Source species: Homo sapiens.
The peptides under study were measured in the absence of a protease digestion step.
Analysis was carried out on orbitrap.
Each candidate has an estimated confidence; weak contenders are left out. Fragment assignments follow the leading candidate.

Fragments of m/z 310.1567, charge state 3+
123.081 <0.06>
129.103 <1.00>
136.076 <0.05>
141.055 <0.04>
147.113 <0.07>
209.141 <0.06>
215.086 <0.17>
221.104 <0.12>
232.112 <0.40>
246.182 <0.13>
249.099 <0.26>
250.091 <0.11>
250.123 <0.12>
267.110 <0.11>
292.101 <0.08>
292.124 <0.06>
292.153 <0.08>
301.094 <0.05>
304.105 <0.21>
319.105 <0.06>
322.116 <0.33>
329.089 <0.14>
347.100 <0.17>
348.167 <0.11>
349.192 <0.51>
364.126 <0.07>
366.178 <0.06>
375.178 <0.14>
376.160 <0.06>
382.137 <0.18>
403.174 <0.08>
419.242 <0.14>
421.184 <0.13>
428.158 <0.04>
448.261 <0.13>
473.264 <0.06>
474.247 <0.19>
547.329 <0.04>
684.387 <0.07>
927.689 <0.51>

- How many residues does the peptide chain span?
  Its length is 8 residues.

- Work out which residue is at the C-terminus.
  Valine, written V.

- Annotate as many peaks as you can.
  246.182 -> y2 +KV | 349.192 -> y3 +C | 448.261 -> y4 +V | 547.329 -> y5 +V | 684.387 -> y6 +H | 382.137 -> b3 +DEH | 364.126 -> b3-H2O

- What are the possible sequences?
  {"DEHVVCKV": "99%"}

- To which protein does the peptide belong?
  Immunoglobulin heavy constant mu (IGHM, P01871), residues 83 to 90.

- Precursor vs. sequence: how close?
  theoretical_mz=310.1567; error=-0.1 ppm.

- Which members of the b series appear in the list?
  b3.